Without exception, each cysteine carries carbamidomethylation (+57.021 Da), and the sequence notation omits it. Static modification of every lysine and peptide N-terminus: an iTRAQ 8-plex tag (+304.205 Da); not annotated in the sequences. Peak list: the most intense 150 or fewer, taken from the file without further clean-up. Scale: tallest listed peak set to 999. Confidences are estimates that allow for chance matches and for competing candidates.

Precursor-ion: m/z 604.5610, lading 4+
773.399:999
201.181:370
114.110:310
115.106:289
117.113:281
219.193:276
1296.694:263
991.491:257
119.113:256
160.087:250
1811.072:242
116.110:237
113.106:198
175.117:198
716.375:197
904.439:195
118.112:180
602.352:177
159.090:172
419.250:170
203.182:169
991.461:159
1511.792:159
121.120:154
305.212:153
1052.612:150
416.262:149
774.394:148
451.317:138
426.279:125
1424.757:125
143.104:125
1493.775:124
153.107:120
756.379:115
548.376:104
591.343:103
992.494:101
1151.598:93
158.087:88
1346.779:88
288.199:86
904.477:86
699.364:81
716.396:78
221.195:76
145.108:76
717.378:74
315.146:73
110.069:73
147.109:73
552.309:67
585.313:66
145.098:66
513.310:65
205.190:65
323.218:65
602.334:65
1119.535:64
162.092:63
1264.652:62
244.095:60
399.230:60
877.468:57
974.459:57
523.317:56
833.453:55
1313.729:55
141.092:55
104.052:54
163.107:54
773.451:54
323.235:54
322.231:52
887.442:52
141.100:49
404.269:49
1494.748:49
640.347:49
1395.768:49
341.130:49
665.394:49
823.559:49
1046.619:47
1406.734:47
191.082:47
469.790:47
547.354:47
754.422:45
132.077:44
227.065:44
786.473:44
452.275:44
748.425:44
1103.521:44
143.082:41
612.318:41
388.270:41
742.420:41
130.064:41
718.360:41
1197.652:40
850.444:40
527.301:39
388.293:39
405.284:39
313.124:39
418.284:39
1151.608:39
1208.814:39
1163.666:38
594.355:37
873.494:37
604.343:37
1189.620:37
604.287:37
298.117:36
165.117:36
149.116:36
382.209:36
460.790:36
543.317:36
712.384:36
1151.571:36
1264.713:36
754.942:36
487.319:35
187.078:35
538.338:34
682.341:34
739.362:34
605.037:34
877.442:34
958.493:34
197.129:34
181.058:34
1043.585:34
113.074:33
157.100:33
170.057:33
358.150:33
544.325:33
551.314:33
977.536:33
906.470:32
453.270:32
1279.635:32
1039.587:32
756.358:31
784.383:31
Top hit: NKSNEDQSMGNWQIR (99%)
Modified residues: only the fixed ones
Precursor error: -3.0 ppm
Matched intensity: 50%
Bonds covered: 14 of 14
Protein: Prelamin-A/C (Lmna, P48678)
Location: 456-470
Taxon: Mus musculus
Precursor neutral mass: 2414.215 Da
Residues whose order the peaks leave open: none
Peak annotations:
  104.052 M immonium
  113.106 tag reporter
  114.110 tag reporter
  115.106 tag reporter
  116.110 tag reporter
  117.113 tag reporter
  118.112 tag reporter
  119.113 tag reporter
  121.120 tag reporter
  159.090 W immonium
  175.117 y1
  288.199 y2
  305.212 tag ion
  358.150 internal-GNW
  399.230 y3-NH3
  416.262 y3
  419.250 b1
  426.279 b2^2
  460.790 b3-H2O^2
  469.790 b3^2
  585.313 y4-NH3
  591.343 b5^2
  602.334 y4
  640.347 b6-NH3^2
  699.364 y5-NH3
  716.375 y5
  717.378 y5 M+1
  756.379 y6-NH3
  773.399 y6
  823.559 a2
  850.444 b10^2
  904.439 y7
  974.459 y8-NH3
  991.491 y8
  992.494 y8 M+1
  1052.612 b4
  1119.535 y9
  1163.666 b5-H2O
  1296.694 b6
  1406.734 b7-H2O
  1424.757 b7
  1493.775 b8-H2O
  1494.748 b8-NH3
  1511.792 b8

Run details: Biological source: Mus musculus. Sample conditions: material: cultured fibroblast cells; time: 24 h treatment; medium: DMEM with 10% fetal bovine serum; mixed in run: normal NIH-3T3 and Ras-transformed NIH-3T3 cells treated with vehicle (DMSO), geldanamycin, PU-H71 or pochoxime A. The proteins had been digested by trypsin. Source instrument: TripleTOF 5600.